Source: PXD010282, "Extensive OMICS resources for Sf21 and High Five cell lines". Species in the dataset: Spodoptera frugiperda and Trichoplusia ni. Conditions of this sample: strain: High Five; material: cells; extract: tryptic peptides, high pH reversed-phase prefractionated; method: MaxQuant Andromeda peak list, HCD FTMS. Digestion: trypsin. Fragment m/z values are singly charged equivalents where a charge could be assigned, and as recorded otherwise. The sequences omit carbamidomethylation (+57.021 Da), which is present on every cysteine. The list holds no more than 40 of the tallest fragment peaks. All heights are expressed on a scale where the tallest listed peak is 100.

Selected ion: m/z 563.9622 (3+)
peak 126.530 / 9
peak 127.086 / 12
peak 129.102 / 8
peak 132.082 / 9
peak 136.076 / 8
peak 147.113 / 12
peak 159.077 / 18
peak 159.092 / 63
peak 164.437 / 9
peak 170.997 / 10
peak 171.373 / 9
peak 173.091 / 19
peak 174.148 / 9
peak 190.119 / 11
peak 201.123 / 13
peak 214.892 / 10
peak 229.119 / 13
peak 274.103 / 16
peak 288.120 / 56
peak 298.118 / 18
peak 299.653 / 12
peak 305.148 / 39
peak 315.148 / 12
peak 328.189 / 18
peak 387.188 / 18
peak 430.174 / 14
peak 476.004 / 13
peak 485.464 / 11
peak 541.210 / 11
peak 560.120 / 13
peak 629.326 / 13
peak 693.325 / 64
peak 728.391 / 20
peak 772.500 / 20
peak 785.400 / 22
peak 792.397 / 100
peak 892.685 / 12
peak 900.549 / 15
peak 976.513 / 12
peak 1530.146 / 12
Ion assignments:
- y7, 792.397
- y6, 693.325
- b8, 785.400
- y7-CH4SO, 728.391
- b2, 159.077
- b4, 387.188
- int(DLV), 328.189
- b3, 274.103
- y6-CH4SO, 629.326
- y9, 976.513
- y1, 147.113
- y1-H2O, 129.102
Candidates: {"SADLVVEAIVENM(ox)GVK": "99%"}
PTMs: oxidation on M13
Elemental formula: C72H124N18O26S
Theoretical neutral mass: 1688.8655 Da
Precursor mass error: -0.4 ppm
Share of listed intensity explained: 41%
Backbone bonds with an ion: 8 of 15
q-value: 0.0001
From protein: Hydroxyacyl-coenzyme A dehydrogenase, mitochondrial (LOC113503789, A0A7E5WNH9)
Organism: Trichoplusia ni
Measured neutral mass: 1688.865 Da
Residues whose order the peaks leave open: S1-A2, V5-E7, E11-V15